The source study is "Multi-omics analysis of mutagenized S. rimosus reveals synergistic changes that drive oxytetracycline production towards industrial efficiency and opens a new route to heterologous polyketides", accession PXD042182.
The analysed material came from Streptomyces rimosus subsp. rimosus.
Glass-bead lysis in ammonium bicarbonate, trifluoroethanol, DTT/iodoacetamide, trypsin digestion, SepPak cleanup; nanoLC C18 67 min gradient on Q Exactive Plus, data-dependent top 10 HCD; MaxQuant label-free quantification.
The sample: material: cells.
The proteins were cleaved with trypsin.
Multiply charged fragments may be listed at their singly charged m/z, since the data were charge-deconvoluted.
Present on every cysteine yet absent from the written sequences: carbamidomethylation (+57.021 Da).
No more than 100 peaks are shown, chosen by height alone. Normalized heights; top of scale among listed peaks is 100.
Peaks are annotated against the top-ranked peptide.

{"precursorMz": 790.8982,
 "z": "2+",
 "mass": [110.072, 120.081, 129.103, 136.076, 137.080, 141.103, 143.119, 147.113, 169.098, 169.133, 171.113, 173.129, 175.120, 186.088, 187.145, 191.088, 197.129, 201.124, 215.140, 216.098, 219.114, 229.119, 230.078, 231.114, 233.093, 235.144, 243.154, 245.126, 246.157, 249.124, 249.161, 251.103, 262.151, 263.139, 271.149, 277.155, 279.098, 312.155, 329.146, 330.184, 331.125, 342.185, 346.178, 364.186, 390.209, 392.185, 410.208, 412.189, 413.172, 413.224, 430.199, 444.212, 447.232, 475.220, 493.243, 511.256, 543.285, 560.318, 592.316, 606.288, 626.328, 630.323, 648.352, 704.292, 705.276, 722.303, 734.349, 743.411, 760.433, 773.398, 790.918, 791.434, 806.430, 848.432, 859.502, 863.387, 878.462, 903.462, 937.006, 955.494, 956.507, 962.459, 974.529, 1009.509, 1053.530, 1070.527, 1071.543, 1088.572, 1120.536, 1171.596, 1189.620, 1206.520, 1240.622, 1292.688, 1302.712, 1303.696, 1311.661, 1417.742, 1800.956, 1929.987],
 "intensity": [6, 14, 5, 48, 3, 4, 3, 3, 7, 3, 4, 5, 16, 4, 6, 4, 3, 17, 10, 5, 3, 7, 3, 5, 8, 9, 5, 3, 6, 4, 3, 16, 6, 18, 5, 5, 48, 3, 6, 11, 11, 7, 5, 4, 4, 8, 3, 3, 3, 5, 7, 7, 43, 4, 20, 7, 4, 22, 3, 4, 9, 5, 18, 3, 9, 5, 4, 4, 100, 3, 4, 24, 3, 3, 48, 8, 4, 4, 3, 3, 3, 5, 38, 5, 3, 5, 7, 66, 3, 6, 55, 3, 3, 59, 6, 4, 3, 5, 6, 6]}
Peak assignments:
175.120  y1+
262.151  y2+
390.209  y3+
447.232  y4+
560.318  y5+
760.433  y7+
859.502  y8+
974.529  y9+
1088.572  y10+
1189.620  y11+
1302.712  y12+
1417.742  y13+
279.098  b2+
392.185  b3+
722.303  b6+
245.126  y2-NH3+
543.285  y5-NH3+
630.323  y6-NH3+
743.411  y7-NH3+
1071.543  y10-NH3+
475.220  b4-H2O+
704.292  b6-H2O+
705.276  b6-NH3+
251.103  a2+
364.186  a3+
143.119  int LG-CO
171.113  int LG
173.129  int LS-CO
186.088  int GQ
187.145  int LT-CO
197.129  int LT-H2O
201.124  int LS
215.140  int LT
216.098  int TN
229.119  int DL
230.078  int ND
329.146  int NDV
331.125  int TND
444.212  int DLTN
136.076  imm Y
137.080  imm Y M+1
Call: YDLTNDVLSLGQSR
Est. probability: 99%
Modifications: none | Formula: C67H109N19O25 | Theoretical neutral mass: 1579.7842 Da | Explained intensity: 63% | Bonds covered: 12 of 13 | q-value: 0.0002 | Protein match: Demethylmenaquinone methyltransferase (ubiE3, A0ABY3Z3B0) | Residues: 9-22 | Organism: Streptomyces rimosus | Observed mass: 1579.782 Da | Order not shown by the fragments: L8-S9